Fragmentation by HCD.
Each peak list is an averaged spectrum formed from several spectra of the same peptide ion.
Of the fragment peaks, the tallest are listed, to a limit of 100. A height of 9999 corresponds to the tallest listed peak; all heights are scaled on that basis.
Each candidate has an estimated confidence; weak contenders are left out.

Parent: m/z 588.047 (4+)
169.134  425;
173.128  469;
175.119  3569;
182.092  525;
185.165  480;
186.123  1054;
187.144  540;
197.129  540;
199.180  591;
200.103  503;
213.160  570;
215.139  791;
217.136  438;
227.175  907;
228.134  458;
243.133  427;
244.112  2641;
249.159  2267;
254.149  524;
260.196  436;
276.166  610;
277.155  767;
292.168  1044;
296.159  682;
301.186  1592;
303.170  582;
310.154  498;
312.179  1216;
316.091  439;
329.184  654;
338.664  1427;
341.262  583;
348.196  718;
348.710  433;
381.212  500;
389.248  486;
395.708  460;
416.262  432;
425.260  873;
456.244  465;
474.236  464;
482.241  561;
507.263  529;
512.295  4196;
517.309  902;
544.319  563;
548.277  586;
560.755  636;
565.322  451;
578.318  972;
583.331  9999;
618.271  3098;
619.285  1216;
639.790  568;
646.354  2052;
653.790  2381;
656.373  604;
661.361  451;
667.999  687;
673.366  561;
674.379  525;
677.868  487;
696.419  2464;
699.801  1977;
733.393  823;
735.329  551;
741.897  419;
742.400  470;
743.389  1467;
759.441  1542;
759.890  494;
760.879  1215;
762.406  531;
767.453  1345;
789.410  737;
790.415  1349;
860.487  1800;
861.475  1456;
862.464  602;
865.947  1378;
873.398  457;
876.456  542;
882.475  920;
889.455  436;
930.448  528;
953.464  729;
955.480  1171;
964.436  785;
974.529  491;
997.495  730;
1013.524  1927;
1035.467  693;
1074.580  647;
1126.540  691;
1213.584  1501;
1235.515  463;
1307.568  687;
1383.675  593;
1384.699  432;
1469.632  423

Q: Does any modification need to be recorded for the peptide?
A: Yes, it bears propionamide on C5.

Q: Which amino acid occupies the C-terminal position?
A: R (arginine).

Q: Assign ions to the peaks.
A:
- y1 +R, 175.119
- y2 +H, 312.179
- y3 +I, 425.260
- y4 +S, 512.295
- y5 +A, 583.331
- y5(2+), 292.168
- y6 +I, 696.419
- y6(2+), 348.710
- y7 +A, 767.453
- y8 +D, 882.475
- y9 +D, 997.495
- y10 +E, 1126.540
- y11 +S, 1213.584
- y13 +GI, 1383.675
- y14(2+) +H, 760.879
- y16(2+) +PL, 865.947
- y18(3+) +PC[Propionamide], 667.999
- b3 +ALY, 348.196
- b5 +PC[Propionamide], 619.285
- y5-18, 565.322
- int(PC[Propionamide]PL), 482.241
- y13 iso1, 1384.699

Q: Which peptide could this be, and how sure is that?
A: ALYPC[Propionamide]PLHGISEDDAIASIHR
Match confidence: 99%
Other candidates: n/a

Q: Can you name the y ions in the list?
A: y1, y2, y3, y4, y5, y6, y7, y8, y9, y10, y11, y13, y14, y16 and y18.

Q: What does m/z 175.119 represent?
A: Peak m/z 175.119 -> y1: the last residue (R), charge 1+.

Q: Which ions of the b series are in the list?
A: b3 and b5.